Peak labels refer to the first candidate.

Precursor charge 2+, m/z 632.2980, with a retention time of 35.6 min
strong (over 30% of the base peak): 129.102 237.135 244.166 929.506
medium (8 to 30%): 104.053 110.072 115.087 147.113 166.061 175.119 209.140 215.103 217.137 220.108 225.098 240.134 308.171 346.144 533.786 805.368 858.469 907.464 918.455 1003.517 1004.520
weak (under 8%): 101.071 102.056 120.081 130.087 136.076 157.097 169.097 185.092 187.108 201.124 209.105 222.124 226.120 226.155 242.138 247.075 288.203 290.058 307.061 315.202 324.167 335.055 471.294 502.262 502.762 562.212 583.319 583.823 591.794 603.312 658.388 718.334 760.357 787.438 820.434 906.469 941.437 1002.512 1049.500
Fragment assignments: 147.113 y1 +K | 244.166 y2 +P | 315.202 y3 +A | 603.312 y6 +SSN | 718.334 y7 +D | 805.368 y8 +S | 918.455 y9 +L | 1049.500 y10 +M | 215.103 b2 +VD | 346.144 b3 +M | 129.102 y1-H2O | 130.087 y1-NH3 | 226.155 y2-H2O | 187.108 a2 | 104.053 M immonium
Candidates, best first:
  VDMLSDSSNAPK | very strong, 99%
Molecular formula: C51H86N14O21S
Calculated monoisotopic mass: 1262.5813 Da
Precursor error: +0.1 ppm
Share of listed intensity explained: 38%
Backbone bonds with an ion: 8 of 11
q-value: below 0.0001
Neutral mass: 1262.581 Da
Residues the ladder does not order: V1-D2, S7-N9

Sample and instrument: Species sampled: Drosophila melanogaster. Proteins were proteolysed with trypsin. Fragmentation was carried out by HCD, with Q Exactive as the instrument.